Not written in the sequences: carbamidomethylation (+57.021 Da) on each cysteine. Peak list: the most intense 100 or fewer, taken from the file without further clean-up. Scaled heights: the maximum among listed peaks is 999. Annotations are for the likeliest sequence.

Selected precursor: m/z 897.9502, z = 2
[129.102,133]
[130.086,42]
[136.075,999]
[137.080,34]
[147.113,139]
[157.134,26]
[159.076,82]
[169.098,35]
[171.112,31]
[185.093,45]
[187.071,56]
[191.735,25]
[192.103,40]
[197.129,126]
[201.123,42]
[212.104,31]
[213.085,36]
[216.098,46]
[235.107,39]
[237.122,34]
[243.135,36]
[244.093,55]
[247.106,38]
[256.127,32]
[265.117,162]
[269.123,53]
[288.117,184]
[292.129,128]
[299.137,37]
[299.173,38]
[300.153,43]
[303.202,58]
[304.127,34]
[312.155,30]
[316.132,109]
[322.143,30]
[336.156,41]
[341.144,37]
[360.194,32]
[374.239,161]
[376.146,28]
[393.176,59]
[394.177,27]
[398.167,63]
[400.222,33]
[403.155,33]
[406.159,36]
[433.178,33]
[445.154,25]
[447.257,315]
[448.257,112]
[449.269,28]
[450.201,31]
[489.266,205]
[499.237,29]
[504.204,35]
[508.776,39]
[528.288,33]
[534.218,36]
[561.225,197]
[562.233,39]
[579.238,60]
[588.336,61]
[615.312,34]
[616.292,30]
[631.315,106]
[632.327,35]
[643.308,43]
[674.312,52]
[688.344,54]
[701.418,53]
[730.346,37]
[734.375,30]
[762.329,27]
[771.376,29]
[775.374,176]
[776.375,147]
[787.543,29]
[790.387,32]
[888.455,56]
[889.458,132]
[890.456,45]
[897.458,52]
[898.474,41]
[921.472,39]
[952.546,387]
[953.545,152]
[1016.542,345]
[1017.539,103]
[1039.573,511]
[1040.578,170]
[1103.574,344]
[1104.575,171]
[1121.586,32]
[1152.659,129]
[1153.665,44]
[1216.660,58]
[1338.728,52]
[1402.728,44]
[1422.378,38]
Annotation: y1 = 147.113, y3 = 303.202, y4 = 374.239, y5 = 489.266, y6 = 588.336, y7 = 701.418, y10 = 1016.542, y10(2+) = 508.776, y11 = 1103.574, y12 = 1216.660, y14 = 1402.728, b3 = 292.129, b4 = 393.176, b5 = 450.201, b6 = 579.238, y1-18 = 129.102, y1-17 = 130.086, y10-64 = 952.546, y11-64 = 1039.573, y12-64 = 1152.659, y14-64 = 1338.728, b6-18 = 561.225, b7-18 = 674.312, int(TG) = 159.076, int(PA) = 169.098, int(SP) = 185.093, int(GE) = 187.071, int(IS) = 201.123, int(AY) = 235.107, int(YT-28) = 237.122, int(EI) = 243.135, int(DAG) = 244.093, int(YT-18) = 247.106, int(SPA) = 256.127, int(YT) = 265.117, int(TGE) = 288.117, int(GEI) = 300.153, int(YTG-18) = 304.127, int(PAM(+15.99)) = 316.132, int(YTG) = 322.143, int(AYT) = 336.156, int(M(+15.99)LV) = 360.194, int(PAM(+15.99)LV) = 528.288, int(PAM(+15.99)LVD) = 643.308, Imm-Y = 136.075, Imm-Y M+1 = 137.080, b4 M+1 = 394.177, b6-18 M+1 = 562.233, y10-64 M+1 = 953.545, y10 M+1 = 1017.539, y11-64 M+1 = 1040.578, y11 M+1 = 1104.575, y12-64 M+1 = 1153.665
Suggested sequence: GAYTGEISPAM(+15.99)LVDAGVK (high, 99%)
Modified residues: oxidation on M11 | Monoisotopic mass: 1793.8870 Da | Precursor error: -0.6 ppm | Share of listed intensity explained: 71% | Backbone bonds with an ion: 12 of 17 | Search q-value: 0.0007 | Stretches of unproven order: G1-Y3, P9-M11, G16-V17

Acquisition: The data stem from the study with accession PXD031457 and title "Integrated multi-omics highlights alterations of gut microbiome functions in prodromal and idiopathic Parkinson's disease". Fecal proteins reduced (DTT), alkylated (iodoacetamide), SP3 bead clean-up, trypsin digestion, two peptide elution fractions; nanoLC on Acclaim PepMap C18 coupled via TriVersa NanoMate to Q Exactive HF, full MS 350-1550 m/z at 120,000 resolution, label-free. Experimental condition: organism: human gut metagenome; material: feces. The enzyme used for digestion was trypsin. The mass spectrometer used for acquisition was Q Exactive HF.